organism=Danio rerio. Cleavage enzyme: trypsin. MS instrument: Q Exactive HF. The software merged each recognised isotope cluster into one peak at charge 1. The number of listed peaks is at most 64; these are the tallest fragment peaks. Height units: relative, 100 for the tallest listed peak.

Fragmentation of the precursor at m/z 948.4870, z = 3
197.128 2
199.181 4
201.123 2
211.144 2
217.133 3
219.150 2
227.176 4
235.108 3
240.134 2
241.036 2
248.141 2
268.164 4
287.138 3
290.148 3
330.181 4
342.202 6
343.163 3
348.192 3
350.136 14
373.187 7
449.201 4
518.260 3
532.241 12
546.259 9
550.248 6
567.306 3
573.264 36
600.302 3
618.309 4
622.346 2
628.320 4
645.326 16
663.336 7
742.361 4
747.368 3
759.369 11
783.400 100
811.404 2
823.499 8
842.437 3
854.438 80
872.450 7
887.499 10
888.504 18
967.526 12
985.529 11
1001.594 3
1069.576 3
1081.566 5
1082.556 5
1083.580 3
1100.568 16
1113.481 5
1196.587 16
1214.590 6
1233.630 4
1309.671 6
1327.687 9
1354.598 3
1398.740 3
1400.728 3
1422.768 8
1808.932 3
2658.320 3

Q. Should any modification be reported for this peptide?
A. No, none.

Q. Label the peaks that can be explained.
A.
199.181: internal LL-28
201.123: internal VT
211.144: internal LP
227.176: internal LL
268.164: internal LPG
287.138: y5^2
290.148: y2
330.181: internal FVT-18
342.202: internal EVL
343.163: internal LDN
348.192: internal FVT
350.136: b3
373.187: internal PFQ
449.201: b4
532.241: b5-18
550.248: b5
573.264: y5
645.326: b6-18
663.336: b6
783.400: y7
854.438: y8
967.526: y9
1081.566: y10
1082.556: y20-17^2
1196.587: y11
1309.671: y12
1422.768: y13
1808.932: y17

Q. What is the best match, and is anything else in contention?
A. {"SDFVTLPFQGTEVLLDNIAPLPGEDR": "near certain"}

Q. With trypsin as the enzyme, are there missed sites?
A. No site was missed.

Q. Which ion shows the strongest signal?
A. m/z: 783.400 | Ion: y7 | Description: the last 7 residues (PLPGEDR), charge 1+

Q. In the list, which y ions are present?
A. y2, y5, y7, y8, y9, y10, y11, y12, y13 and y17.

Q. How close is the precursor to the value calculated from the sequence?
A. Theoretical m/z = 948.4869, thus error = +0.1 ppm.